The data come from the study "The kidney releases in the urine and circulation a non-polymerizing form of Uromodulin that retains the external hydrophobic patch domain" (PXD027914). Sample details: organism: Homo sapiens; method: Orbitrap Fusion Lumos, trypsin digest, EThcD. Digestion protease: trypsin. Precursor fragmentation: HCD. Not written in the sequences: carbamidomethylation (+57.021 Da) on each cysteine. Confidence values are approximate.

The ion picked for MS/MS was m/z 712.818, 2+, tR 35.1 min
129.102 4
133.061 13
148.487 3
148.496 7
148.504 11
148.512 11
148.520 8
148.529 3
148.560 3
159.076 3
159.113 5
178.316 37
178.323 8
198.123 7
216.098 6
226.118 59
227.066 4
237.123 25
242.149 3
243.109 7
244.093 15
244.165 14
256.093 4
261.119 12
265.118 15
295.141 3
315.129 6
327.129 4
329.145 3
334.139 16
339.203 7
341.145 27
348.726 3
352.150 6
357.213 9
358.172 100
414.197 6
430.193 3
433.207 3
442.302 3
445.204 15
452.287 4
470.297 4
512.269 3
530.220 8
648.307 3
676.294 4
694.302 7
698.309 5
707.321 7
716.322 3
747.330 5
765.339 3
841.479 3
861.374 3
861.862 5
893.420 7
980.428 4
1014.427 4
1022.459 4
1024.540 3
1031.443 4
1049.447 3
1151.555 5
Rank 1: TYSVNEANTSPQN
Confidence: 0.99
Calculated monoisotopic mass: 1423.6216 Da
Explained intensity: 62%
Interpreted peaks:
| m/z | ion |
|---|---|
| 358.172 | y3 |
| 226.118 | int. PQ |
| 341.145 | y3-NH3 |
| 237.123 | a2 |
| 334.139 | b3-H2O |
| 445.204 | y4 |
| 265.118 | b2 |
| 244.093 | y2-NH3 |
| 133.061 | y1 |
| 261.119 | y2 |
| 198.123 | int. PQ-CO |
| 694.302 | b6 |
| 243.109 | y2-H2O |
| 315.129 | int. NEA |
| 414.197 | int. VNEA |
| 352.150 | b3 |
| 216.098 | int. NT |
| 747.330 | b7-H2O |
| 980.428 | b9 |
| 676.294 | b6-H2O |
| 1049.447 | b10-H2O |
| 765.339 | b7 |
| 430.193 | int. SVNE |
| 861.374 | b8-H2O |
| 433.207 | b4-H2O |